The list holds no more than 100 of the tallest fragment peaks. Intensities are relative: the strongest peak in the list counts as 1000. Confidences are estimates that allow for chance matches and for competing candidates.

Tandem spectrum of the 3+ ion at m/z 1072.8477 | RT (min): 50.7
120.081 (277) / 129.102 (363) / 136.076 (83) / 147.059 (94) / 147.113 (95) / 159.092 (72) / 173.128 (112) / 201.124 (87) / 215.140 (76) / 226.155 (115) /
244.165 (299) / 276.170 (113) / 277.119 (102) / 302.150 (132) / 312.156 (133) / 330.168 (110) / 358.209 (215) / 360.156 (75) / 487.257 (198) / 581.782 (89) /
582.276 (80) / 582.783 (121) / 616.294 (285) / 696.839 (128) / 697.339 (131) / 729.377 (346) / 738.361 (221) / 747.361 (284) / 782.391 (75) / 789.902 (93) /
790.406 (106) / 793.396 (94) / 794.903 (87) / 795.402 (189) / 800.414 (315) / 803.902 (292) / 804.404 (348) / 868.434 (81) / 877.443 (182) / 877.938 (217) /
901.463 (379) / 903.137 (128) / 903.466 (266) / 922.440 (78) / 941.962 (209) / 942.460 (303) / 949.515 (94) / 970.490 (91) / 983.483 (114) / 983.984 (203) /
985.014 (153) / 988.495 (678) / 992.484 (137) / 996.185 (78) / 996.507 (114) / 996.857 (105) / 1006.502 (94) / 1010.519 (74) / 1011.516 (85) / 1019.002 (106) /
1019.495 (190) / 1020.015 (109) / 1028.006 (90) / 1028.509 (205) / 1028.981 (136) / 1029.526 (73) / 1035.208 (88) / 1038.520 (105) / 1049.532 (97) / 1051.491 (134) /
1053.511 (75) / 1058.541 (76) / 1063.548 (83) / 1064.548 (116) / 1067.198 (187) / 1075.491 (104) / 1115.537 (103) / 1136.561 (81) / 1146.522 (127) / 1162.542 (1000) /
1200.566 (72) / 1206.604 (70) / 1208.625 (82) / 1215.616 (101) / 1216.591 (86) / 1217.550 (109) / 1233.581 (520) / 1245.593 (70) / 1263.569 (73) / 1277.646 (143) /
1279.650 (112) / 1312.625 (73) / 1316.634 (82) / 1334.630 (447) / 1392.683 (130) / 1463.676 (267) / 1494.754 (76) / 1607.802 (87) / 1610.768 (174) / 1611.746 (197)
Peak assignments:
147.113 → y1 +K
244.165 → y2 +P
358.209 → y3 +N
487.257 → y4 +E
616.294 → y5 +E
729.377 → y6 +L
800.414 → y7 +A
901.463 → y8 +T
988.495 → y9 +S
1162.542 → y10 +C(pam)
581.782 → y10++
1233.581 → y11 +A
1334.630 → y12 +T
1463.676 → y13 +E
276.170 → b2 +FK
793.396 → b6
922.440 → b7 +E
1051.491 → b8 +E
582.783 → b9++ +L
1277.646 → b10 +L
1392.683 → b11 +D
696.839 → b11++
747.361 → b12++ +T
803.902 → b13++ +L
877.443 → b14++ +F
941.962 → b15++ +E
992.484 → b16++ +T
1028.006 → b17++ +A
129.102 → y1-H2O
226.155 → y2-H2O
970.490 → y9-H2O
1316.634 → y12-H2O
738.361 → b12-H2O++
794.903 → b13-H2O++
795.402 → b13-NH3++
868.434 → b14-H2O++
983.483 → b16-H2O++
983.984 → b16-NH3++
1019.002 → b17-H2O++
1019.495 → b17-NH3++
1200.566 → b20-NH3++
215.140 → int. TL
277.119 → int. FE
312.156 → int. LDT-H2O
330.168 → int. LDT
120.081 → Imm-F
697.339 → b11++ 13C
804.404 → b13++ 13C
877.938 → b14++ 13C
942.460 → b15++ 13C
1028.509 → b17++ 13C
Proposed peptide: FKKEMEEELLDTLFETAC(pam)STALEENPK
Assignment confidence: 90%
Monoisotopic mass: 3215.5254 Da
Cleavages seen: 22 of 26
Measured neutral mass: 3215.521 Da
Stretches of unproven order: F1-K2, K3-E6

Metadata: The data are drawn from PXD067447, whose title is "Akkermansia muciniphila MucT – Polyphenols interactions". The sample material stems from Akkermansia muciniphila ATCC BAA-835. Conditions of this sample: strain: MucT (ATCC BAA-835); material: cells; medium: basal medium; treatment: vehicle control; time: 21 h. Protein digestion was performed with trypsin. Run on Orbitrap Exploris 480, fragmented with HCD.